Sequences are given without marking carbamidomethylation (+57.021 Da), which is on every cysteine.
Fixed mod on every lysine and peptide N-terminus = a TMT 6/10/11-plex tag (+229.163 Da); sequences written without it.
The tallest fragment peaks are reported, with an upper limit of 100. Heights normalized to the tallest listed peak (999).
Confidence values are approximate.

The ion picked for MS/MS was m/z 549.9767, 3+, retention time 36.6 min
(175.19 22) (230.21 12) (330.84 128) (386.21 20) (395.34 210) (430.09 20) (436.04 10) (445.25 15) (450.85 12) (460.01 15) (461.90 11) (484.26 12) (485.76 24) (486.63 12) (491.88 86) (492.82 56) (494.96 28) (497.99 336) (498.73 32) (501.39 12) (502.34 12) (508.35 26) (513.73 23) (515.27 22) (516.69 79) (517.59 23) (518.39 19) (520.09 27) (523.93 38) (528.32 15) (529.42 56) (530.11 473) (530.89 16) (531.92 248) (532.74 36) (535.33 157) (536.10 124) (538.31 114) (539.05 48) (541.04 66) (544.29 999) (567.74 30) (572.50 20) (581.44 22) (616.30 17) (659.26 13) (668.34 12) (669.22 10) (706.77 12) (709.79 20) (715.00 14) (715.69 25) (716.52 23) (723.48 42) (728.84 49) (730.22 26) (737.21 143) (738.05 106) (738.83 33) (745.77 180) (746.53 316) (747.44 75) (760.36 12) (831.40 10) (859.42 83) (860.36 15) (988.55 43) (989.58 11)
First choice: TRENEEQKR
P(correct): 99%
Monoisotopic mass: 1646.9106 Da | Error: -1.4 ppm | Share of listed intensity explained: 22% | From protein: Glutamate dehydrogenase 1, mitochondrial (Glud1, P10860) | Protein positions: 91-99 | Species: Rattus norvegicus
Assignments:
531.92 y2
395.34 y4 2+
516.69 y6 2+
581.44 y7 2+
730.22 b4
859.42 b5
737.21 b8 2+
491.88 b8 3+
515.27 y2-NH3
330.84 y3 2+ or b1
532.74 y2 iso1
860.36 b5 iso1

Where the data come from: Sample source (organism): Rattus norvegicus. Experimental condition: strain: Han Wistar (RjHan:WI); time: 12 weeks on diet; diet: CDAA and CSAA animals mixed in one TMT plex. Proteins were subjected to digestion with trypsin. The instrument in this experiment was Orbitrap Fusion Lumos; ions were fragmented by CID. MS2 resolution: low (0.5 m/z tolerance).